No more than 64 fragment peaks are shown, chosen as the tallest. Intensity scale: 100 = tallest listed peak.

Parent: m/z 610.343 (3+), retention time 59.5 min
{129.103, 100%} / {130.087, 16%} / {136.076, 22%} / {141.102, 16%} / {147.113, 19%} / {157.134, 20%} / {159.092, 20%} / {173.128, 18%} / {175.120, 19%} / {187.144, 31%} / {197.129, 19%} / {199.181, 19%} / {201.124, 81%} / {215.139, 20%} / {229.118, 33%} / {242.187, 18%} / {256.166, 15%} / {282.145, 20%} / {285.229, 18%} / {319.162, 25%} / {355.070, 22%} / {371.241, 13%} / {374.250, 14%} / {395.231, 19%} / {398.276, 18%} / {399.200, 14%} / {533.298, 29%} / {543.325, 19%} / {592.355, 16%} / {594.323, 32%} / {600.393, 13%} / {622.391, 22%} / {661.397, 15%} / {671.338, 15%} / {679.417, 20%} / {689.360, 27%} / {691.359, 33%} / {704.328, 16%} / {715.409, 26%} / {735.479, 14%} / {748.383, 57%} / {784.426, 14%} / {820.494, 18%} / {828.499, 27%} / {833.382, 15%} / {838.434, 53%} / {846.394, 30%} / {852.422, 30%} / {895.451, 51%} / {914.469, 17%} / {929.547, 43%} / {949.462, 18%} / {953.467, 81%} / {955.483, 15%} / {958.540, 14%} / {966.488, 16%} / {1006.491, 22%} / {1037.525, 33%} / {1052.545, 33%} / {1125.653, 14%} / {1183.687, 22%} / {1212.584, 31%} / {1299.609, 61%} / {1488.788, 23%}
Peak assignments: 147.11 is y(1)+ +K, 319.16 is y(2)+ +D(+57.02), 533.30 is y(4)+ +TL, 748.38 is y(6)+ +SQ, 895.45 is y(7)+ +F, 1488.79 is y(13)+, 242.19 is b(2)+ +LK, 622.39 is b(6)+, 735.48 is b(7)+ +I, 129.10 is y(1)-H2O+, 130.09 is y(1)-NH3+, 1006.49 is y(8)-NH3+
Candidates: {"LKVPPSIAQFSQTLD(+57.02)K": "80%", "(+57.02)-LKVPPSIAQFSQTLDK": "10%", "none of these": "10%"}
These differ only in where the modification sits.

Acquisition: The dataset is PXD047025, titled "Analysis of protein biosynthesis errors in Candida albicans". The specimen is from Candida albicans. Experimental condition: strain: T0; genotype: wild type; material: cells; medium: YPD; time: exponential phase (OD 1.0-1.5). Cleavage enzyme: trypsin. Run on Q Exactive.